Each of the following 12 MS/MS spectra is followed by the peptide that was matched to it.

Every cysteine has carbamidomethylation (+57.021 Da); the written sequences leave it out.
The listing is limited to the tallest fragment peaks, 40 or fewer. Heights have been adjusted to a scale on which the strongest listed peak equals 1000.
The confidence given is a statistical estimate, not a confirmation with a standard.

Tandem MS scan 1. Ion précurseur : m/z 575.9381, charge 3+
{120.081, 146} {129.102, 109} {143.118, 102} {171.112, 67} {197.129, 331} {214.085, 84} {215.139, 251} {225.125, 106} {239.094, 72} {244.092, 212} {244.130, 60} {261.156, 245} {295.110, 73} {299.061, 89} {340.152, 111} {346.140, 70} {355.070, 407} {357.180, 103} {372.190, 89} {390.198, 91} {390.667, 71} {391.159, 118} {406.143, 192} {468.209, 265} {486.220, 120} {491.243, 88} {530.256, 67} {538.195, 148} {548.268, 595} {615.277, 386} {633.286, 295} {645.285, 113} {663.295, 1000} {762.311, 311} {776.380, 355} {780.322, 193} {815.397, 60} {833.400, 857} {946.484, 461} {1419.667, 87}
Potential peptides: {"EIDQFM(ox)LGLDGTENK": "near certain, 99%"}
Elemental formula: C73H116N18O28S; Monoisotopic mass: 1724.7927 Da; Mass error: -0.1 ppm; Matched intensity: 85%; Bonds covered: 10 of 14
Marked peaks: 120.081 -> Imm-F, 129.102 -> y1-H2O, 143.118 -> int. LG-CO, 171.112 -> int. LG, 215.139 -> a2, 225.125 -> b2-H2O, 244.092 -> int. DQ, 244.130 -> y2-NH3, 261.156 -> y2, 295.110 -> int. FM(ox), 340.152 -> b3-H2O, 357.180 -> int. IDQ, 372.190 -> y3-H2O, 390.198 -> y3, 391.159 -> int. DQF, 468.209 -> b4-H2O, 486.220 -> b4, 491.243 -> y4, 530.256 -> y5-H2O, 538.195 -> int. DQFM(ox), 548.268 -> y5, 615.277 -> b5-H2O, 633.286 -> b5, 645.285 -> y6-H2O, 663.295 -> y6, 762.311 -> b6-H2O, 776.380 -> y7, 780.322 -> b6, 815.397 -> y8-H2O, 833.400 -> y8, 946.484 -> y9, 1419.667 -> y13-CH4SO

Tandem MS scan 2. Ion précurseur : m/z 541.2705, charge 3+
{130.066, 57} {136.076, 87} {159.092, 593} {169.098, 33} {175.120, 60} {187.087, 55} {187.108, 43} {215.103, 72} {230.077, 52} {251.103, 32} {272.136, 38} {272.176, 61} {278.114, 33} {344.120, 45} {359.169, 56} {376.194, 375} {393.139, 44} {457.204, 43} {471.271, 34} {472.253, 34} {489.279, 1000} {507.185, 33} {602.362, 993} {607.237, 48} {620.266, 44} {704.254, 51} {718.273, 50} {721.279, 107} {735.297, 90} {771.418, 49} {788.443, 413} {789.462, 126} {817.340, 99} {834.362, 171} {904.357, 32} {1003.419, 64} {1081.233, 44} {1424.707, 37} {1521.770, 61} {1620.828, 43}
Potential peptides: {"VDYNDNLWILSNR": "near certain, 99%"}
Elemental formula: C72H108N20O23; Monoisotopic mass: 1620.7896 Da; Mass error: +0.0 ppm; Matched intensity: 86%; Bonds covered: 8 of 12; Taxon: Trichoplusia ni
Marked peaks: 136.076 -> Imm-Y, 159.092 -> Imm-W, 175.120 -> y1, 187.108 -> a2, 215.103 -> b2, 230.077 -> int. ND, 272.136 -> y2-NH3, 278.114 -> int. YN, 344.120 -> int. NDN, 359.169 -> y3-NH3, 376.194 -> y3, 393.139 -> int. DYN, 457.204 -> int. NDNL, 471.271 -> y4-H2O, 472.253 -> y4-NH3, 489.279 -> y4, 507.185 -> int. YNDN, 602.362 -> y5, 607.237 -> b5, 704.254 -> b6-NH3, 721.279 -> b6, 771.418 -> y6-NH3, 788.443 -> y6, 817.340 -> b7-NH3, 834.362 -> b7, 1003.419 -> b8-NH3

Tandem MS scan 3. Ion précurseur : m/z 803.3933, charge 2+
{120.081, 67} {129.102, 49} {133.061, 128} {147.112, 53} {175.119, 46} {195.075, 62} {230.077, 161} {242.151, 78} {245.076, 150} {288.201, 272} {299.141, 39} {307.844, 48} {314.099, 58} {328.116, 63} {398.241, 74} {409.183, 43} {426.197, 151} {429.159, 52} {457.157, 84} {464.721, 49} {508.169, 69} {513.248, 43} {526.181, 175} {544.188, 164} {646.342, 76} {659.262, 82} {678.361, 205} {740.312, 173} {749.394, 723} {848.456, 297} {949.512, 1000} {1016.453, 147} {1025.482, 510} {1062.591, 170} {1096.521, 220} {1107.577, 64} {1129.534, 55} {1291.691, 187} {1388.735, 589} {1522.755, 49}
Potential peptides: {"(pyro)-QTDESITVAFQDLR": "near certain, 99%"}
Elemental formula: C69H108N18O26; Monoisotopic mass: 1604.7682 Da; Mass error: +2.4 ppm; Matched intensity: 55%; Bonds covered: 9 of 13; Taxon: Trichoplusia ni
Marked peaks: 120.081 -> Imm-F, 175.119 -> y1, 195.075 -> b2-H2O, 245.076 -> int. DE, 288.201 -> y2, 328.116 -> b3, 429.159 -> a4, 457.157 -> b4, 526.181 -> b5-H2O, 544.188 -> b5, 678.361 -> y5, 740.312 -> b7-H2O, 749.394 -> y6, 848.456 -> y7, 949.512 -> y8, 1062.591 -> y9

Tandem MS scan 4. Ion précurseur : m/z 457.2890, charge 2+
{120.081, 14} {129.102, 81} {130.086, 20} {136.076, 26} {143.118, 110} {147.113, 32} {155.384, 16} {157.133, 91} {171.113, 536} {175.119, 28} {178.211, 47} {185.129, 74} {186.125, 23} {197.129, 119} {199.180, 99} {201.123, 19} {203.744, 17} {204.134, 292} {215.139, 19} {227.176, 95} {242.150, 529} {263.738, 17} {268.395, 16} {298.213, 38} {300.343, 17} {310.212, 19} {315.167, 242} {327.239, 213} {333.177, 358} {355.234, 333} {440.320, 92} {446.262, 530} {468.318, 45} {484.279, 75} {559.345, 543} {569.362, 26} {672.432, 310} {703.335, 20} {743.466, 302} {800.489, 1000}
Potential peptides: {"LGALIIEGK": "near certain, 99%"}
Elemental formula: C42H76N10O12; Monoisotopic mass: 912.5644 Da; Mass error: -1.1 ppm; Matched intensity: 92%; Bonds covered: 8 of 8; Taxon: Trichoplusia ni
Marked peaks: 129.102 -> y1-H2O, 130.086 -> y1-NH3, 143.118 -> a2, 147.113 -> y1, 157.133 -> int. AL-CO, 171.113 -> b2, 185.129 -> int. AL, 186.125 -> y2-H2O, 199.180 -> int. LI-CO, 204.134 -> y2, 227.176 -> int. LI, 242.150 -> b3, 298.213 -> int. ALI, 315.167 -> y3-H2O, 327.239 -> a4, 333.177 -> y3, 355.234 -> b4, 440.320 -> a5, 446.262 -> y4, 468.318 -> b5, 559.345 -> y5, 672.432 -> y6, 743.466 -> y7, 800.489 -> y8

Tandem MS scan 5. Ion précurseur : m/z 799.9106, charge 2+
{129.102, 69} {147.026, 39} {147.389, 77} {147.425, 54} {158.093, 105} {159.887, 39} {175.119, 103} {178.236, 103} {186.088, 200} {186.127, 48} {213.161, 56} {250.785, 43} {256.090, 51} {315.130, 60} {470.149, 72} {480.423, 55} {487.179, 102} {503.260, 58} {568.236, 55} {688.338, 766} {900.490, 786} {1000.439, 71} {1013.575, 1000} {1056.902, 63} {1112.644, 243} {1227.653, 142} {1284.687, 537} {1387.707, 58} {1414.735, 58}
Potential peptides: {"NAEGDVLVIGGANVDR": "near certain, 99%"}
Elemental formula: C66H111N21O25; Monoisotopic mass: 1597.8060 Da; Mass error: +0.4 ppm; Matched intensity: 81%; Bonds covered: 8 of 15; Taxon: Trichoplusia ni
Marked peaks: 158.093 -> a2, 175.119 -> y1, 186.088 -> b2, 213.161 -> int. VL, 315.130 -> b3, 470.149 -> b5-NH3, 487.179 -> b5, 503.260 -> y4, 568.236 -> b6-H2O, 688.338 -> y7, 900.490 -> y9, 1013.575 -> y10, 1112.644 -> y11, 1284.687 -> y13

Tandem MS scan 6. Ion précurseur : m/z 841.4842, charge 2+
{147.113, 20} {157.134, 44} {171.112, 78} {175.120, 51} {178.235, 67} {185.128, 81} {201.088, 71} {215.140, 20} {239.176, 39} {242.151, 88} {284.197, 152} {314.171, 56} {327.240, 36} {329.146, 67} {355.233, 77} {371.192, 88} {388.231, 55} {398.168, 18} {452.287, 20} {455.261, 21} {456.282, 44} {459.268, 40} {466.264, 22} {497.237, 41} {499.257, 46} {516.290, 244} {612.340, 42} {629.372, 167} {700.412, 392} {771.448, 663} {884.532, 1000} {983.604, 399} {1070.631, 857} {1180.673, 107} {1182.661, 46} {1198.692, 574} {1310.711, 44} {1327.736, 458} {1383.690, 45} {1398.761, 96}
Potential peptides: {"IGLAEQSVLAALGAAAAR": "near certain, 99%"}
Elemental formula: C73H128N22O23; Monoisotopic mass: 1680.9523 Da; Mass error: +0.9 ppm; Matched intensity: 93%; Bonds covered: 14 of 17; Taxon: Trichoplusia ni
Marked peaks: 157.134 -> int. LA-CO, 171.112 -> b2, 175.120 -> y1, 185.128 -> int. LA, 201.088 -> int. AE, 242.151 -> int. GLA, 284.197 -> b3, 314.171 -> int. LAE, 327.240 -> a4, 329.146 -> int. AEQ, 355.233 -> b4, 371.192 -> int. GLAE, 388.231 -> y4, 459.268 -> y5, 466.264 -> b5-H2O, 516.290 -> y6, 612.340 -> b6, 629.372 -> y7, 700.412 -> y8, 771.448 -> y9, 884.532 -> y10, 983.604 -> y11, 1070.631 -> y12, 1180.673 -> y13-H2O, 1198.692 -> y13, 1310.711 -> y14-NH3, 1327.736 -> y14, 1398.761 -> y15

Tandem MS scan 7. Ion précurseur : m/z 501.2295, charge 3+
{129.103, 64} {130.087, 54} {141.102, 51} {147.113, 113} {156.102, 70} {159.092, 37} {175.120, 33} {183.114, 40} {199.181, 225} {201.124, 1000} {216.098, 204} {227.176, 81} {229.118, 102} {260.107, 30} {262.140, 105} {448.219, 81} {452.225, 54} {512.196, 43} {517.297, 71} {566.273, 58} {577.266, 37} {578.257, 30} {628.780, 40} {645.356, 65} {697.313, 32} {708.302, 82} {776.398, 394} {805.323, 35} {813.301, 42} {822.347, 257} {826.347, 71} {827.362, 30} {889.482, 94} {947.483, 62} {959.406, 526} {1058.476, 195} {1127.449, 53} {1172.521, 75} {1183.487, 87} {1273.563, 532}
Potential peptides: {"DITNVHNMEWDK": "near certain, 99%"}
Elemental formula: C64H96N18O22S; Monoisotopic mass: 1500.6667 Da; Mass error: -0.0 ppm; Matched intensity: 69%; Bonds covered: 10 of 11; Taxon: Trichoplusia ni
Marked peaks: 129.103 -> y1-H2O, 130.087 -> y1-NH3, 147.113 -> y1, 159.092 -> Imm-W, 201.124 -> a2, 216.098 -> y3-NH3^2+, 229.118 -> b2, 262.140 -> y2, 448.219 -> y3, 452.225 -> int. TNVH, 512.196 -> int. HNME, 577.266 -> y4, 628.780 -> y10-NH3^2+, 708.302 -> y5, 805.323 -> y6-NH3, 822.347 -> y6, 959.406 -> y7, 1058.476 -> y8, 1172.521 -> y9, 1273.563 -> y10

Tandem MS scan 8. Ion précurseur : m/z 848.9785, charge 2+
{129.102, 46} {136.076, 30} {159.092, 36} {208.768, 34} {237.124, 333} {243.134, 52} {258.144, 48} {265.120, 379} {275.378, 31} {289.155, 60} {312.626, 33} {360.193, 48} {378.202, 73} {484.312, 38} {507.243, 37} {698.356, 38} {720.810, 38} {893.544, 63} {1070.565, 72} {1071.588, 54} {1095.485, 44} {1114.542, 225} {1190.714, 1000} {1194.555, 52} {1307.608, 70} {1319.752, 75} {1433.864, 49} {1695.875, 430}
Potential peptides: {"TYLEPSIITQLYKK": "very likely, 90%"}
Elemental formula: C80H129N17O23; Monoisotopic mass: 1695.9447 Da; Mass error: -1.3 ppm; Matched intensity: 61%; Bonds covered: 4 of 13; Taxon: Trichoplusia ni
Marked peaks: 129.102 -> y1-H2O, 136.076 -> Imm-Y, 237.124 -> a2, 243.134 -> int. LE, 265.120 -> b2, 360.193 -> b3-H2O, 378.202 -> b3, 507.243 -> b4, 893.544 -> y7, 1190.714 -> y10, 1319.752 -> y11

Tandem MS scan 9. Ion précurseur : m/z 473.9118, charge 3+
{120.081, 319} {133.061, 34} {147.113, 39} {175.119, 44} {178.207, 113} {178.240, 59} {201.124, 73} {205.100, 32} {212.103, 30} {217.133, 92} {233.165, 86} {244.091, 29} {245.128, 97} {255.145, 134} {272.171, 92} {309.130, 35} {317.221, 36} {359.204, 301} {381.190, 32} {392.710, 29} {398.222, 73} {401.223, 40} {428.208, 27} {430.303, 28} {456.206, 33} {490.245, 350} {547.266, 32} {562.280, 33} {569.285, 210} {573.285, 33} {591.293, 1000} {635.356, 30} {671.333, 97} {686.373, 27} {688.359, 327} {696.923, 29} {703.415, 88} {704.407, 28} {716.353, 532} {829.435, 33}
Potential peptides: {"FIHGNFLTMSPR": "near certain, 99%"}
Elemental formula: C65H98N18O16S; Monoisotopic mass: 1418.7129 Da; Mass error: +0.5 ppm; Matched intensity: 76%; Bonds covered: 8 of 11; Taxon: Trichoplusia ni
Marked peaks: 120.081 -> Imm-F, 175.119 -> y1, 233.165 -> a2, 255.145 -> y2-NH3, 272.171 -> y2, 309.130 -> int. HGN, 359.204 -> y3, 398.222 -> b3, 490.245 -> y4, 569.285 -> b5, 573.285 -> y5-H2O, 591.293 -> y5, 686.373 -> y6-H2O, 688.359 -> a6, 716.353 -> b6, 829.435 -> b7

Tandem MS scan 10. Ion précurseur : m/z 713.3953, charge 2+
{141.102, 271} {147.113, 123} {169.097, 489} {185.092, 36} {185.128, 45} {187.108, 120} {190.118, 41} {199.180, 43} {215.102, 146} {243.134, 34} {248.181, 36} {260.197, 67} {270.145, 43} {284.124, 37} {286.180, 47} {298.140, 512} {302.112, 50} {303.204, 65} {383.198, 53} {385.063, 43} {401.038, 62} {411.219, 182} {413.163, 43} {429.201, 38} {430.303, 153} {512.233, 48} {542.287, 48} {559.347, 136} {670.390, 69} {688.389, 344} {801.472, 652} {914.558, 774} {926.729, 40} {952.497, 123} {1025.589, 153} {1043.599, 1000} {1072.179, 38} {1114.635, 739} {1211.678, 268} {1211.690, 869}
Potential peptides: {"VDPAELLEEGLLK": "near certain, 99%"}
Elemental formula: C64H108N14O22; Monoisotopic mass: 1424.7763 Da; Mass error: -0.2 ppm; Matched intensity: 83%; Bonds covered: 10 of 12
Marked peaks: 141.102 -> int. PA-CO, 147.113 -> y1, 169.097 -> int. PA, 187.108 -> a2, 215.102 -> b2, 243.134 -> int. EL, 260.197 -> y2, 284.124 -> int. DPA, 298.140 -> int. PAE, 429.201 -> int. LEEG, 430.303 -> y4, 512.233 -> b5, 559.347 -> y5, 688.389 -> y6, 801.472 -> y7, 914.558 -> y8, 1025.589 -> y9-H2O, 1043.599 -> y9, 1114.635 -> y10, 1211.690 -> y11

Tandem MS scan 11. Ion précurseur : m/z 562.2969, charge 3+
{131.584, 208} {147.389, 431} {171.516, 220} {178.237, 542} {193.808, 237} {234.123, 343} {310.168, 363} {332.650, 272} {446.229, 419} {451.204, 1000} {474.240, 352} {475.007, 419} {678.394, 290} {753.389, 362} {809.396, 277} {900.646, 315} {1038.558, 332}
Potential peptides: {"AHGGQPVTAIAVHPSDK": "very likely, 90%"}
Elemental formula: C73H117N23O23; Monoisotopic mass: 1683.8693 Da; Mass error: -0.2 ppm; Matched intensity: 33%; Bonds covered: 4 of 16
Marked peaks: 446.229 -> y4, 451.204 -> b5, 753.389 -> y7, 1038.558 -> y10

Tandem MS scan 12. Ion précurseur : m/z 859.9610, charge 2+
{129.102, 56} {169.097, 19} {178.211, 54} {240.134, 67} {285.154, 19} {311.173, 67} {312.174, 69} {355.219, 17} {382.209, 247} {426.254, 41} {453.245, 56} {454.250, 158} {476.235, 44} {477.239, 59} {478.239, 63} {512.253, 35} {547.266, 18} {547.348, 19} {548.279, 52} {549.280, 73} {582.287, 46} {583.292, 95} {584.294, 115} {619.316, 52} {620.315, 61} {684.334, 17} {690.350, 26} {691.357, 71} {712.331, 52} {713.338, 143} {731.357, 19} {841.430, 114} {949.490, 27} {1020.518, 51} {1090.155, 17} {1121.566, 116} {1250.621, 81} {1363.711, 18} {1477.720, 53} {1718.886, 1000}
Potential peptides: {"KINLETAEASDMIKR": "very likely, 90%"}
Elemental formula: C72H127N21O25S; Monoisotopic mass: 1717.9033 Da; Mass error: +2.4 ppm; Matched intensity: 11%; Bonds covered: 7 of 14; Taxon: Trichoplusia ni
Marked peaks: 547.348 -> y4, 949.490 -> y8, 1020.518 -> y9, 1121.566 -> y10, 1250.621 -> y11, 1363.711 -> y12, 1477.720 -> y13

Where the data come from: The study covers Spodoptera frugiperda and Trichoplusia ni. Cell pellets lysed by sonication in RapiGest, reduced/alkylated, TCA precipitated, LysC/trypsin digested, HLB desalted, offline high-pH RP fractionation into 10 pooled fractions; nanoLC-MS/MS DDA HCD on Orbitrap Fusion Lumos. Peptides were generated by digestion with trypsin. Charge deconvolution was applied to those fragments whose charge was readable.